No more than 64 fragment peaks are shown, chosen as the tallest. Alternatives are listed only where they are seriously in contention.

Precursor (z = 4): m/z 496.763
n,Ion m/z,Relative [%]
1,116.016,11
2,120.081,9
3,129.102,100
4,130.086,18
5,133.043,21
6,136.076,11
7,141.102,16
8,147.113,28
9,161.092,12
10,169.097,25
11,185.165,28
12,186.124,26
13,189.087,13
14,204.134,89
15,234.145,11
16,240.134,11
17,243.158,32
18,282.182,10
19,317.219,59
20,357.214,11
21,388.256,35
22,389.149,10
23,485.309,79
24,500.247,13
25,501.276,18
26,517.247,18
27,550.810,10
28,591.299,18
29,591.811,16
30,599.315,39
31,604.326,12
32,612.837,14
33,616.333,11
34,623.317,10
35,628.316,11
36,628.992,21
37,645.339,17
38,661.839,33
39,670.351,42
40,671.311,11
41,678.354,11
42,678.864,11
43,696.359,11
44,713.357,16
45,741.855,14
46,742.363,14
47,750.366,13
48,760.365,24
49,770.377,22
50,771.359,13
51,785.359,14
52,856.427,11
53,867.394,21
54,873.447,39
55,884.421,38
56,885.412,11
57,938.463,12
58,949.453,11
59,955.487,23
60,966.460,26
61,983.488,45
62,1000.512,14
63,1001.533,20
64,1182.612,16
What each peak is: 147.113 y1 +K, 204.134 y2 +G, 317.219 y3 +I, 388.256 y4 +A, 485.309 y5 +P, 243.158 y5^2+, 645.339 y6 +C[Carbamidomethyl], 760.365 y7 +D, 873.447 y8 +L, 501.276 y9^2+ +K, 550.810 y10^2+ +V, 591.299 y16^3+, 628.992 y17^3+ +I, 599.315 b5, 713.357 b6 +N, 770.377 b7 +G, 884.421 b8 +N, 983.488 b9 +V, 612.837 b11^2+ +KL, 670.351 b12^2+ +D, 750.366 b13^2+ +C[Carbamidomethyl], 129.102 y1-H2O, 130.086 y1-NH3, 186.124 y2-H2O, 628.316 y6-NH3, 856.427 y8-NH3, 867.394 b8-NH3, 966.460 b9-NH3, 604.326 b11-NH3^2+, 661.839 b12-NH3^2+, 741.855 b13-NH3^2+, 185.165 a2, 141.102 internal PA-CO, 169.097 internal PA, 282.182 internal PAI, 357.214 internal KLD, 389.149 internal LDC[Carbamidomethyl], 500.247 internal IRDD, 517.247 internal KLDC[Carbamidomethyl], 133.043 C(cam) immonium, 742.363 b13-NH3^2+ isotope
Assignment: VIRDDNGNVKLDC[Carbamidomethyl]PAIGK
Match confidence: 99%
Modifications: carbamidomethylation on C13 | Calculated mass: 1983.0208 Da | Explained intensity: 79% | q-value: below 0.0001

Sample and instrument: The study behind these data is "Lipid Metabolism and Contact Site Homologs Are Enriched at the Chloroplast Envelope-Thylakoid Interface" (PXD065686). Sample from Lathyrus oleraceus. Recorded for this sample: material: chloroplast membrane fraction; extract: sucrose gradient membrane fraction, in-gel tryptic digest. Proteolytic enzyme: trypsin. Instrument | Orbitrap Eclipse.